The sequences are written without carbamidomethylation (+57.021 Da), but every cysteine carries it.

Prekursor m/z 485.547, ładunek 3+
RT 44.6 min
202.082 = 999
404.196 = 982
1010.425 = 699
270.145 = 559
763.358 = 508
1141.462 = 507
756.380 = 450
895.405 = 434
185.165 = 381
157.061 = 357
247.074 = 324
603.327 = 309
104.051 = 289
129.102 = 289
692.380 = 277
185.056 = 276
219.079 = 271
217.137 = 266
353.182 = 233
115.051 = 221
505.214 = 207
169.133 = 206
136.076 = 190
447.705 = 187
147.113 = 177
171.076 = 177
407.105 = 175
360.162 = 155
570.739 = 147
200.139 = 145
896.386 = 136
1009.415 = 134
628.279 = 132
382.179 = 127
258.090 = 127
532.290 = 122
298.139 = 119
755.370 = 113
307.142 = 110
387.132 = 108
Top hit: SNIMDMCAKPCK
Estimated confidence: confident
Other contenders: none
Mods: only the fixed ones | Molecular formula: C57H99N17O19S4 | Matched intensity: 52% | Bond coverage: 10 of 11 | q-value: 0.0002 | Observed mass: 1453.619 Da | Residues the ladder does not order: S1-N2
Labelled peaks: 147.11 y1, 307.14 y2, 404.20 y3, 532.29 y4, 603.33 y5, 763.36 y6, 382.18 y6(2+), 447.71 y7(2+), 1009.42 y8, 505.21 y8(2+), 570.74 y9(2+), 202.08 b2, 129.10 y1-H2O, 185.06 b2-NH3, 298.14 b3-NH3, 200.14 int AK, 219.08 int MD-CO, 247.07 int MD, 258.09 int PC, 407.11 int DMC, 104.05 imm M

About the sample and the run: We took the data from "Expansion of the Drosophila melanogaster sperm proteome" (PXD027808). Organism: Drosophila melanogaster. Conditions of this sample: strain: w1118; material: sperm from seminal vesicles; time: 7 days old; medium: cornmeal medium. Digestion was done with trypsin. MS/MS acquired on Q Exactive.